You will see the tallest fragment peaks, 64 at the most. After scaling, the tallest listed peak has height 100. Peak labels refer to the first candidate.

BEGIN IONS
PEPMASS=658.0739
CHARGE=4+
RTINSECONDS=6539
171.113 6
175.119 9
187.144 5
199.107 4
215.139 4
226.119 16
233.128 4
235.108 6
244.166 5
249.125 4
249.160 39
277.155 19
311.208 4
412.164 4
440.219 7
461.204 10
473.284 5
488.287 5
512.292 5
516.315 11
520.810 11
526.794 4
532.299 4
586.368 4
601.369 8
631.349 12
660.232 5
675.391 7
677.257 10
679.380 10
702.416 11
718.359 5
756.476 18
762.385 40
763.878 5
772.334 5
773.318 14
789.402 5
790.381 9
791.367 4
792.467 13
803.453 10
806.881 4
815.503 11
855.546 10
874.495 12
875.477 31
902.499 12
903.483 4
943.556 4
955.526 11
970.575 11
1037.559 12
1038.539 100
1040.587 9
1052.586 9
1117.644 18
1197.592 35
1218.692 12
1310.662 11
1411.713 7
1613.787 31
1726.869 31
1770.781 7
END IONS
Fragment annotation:
  244.166 y_2
  660.232 b_6-17
  675.391 y_5
  677.257 b_6
  763.878 y_12^2
  772.334 b_7-18
  773.318 b_7-17
  803.453 y_6
  874.495 y_7
  1037.559 y_8
  1197.592 y_9
  1310.662 y_10
  1411.713 y_11
  1613.787 y_13
  1726.869 y_14
Shortlist:
* QDFDGNLLLSDTLC(cam)YAQQFRPK (99%)
Formula: C116H177N31O37S | Precursor mass error: +0.9 ppm | Share of listed intensity explained: 26% | Cleavages seen: 12 of 21 | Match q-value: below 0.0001 | Residues the ladder does not order: Q1-N6, Q18-R20, P21-K22
Likely co-fragmented peptide: YIYLMDLLDR, 2+, precursor 657.84. Ions: y_1 175.119, b_2 277.155, b_3 440.219, y_4 516.315, y_5 631.349, y_6 762.385, y_8 1038.539

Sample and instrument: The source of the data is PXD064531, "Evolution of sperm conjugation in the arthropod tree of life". Experimental condition: organism: Cuerna striata; material: spermatostyles (pooled from several males); extract: SDS-PAGE gel slice, in-gel tryptic digest; fraction: gel slice 3. Proteolysis: trypsin. These spectra were measured on Orbitrap Fusion Lumos.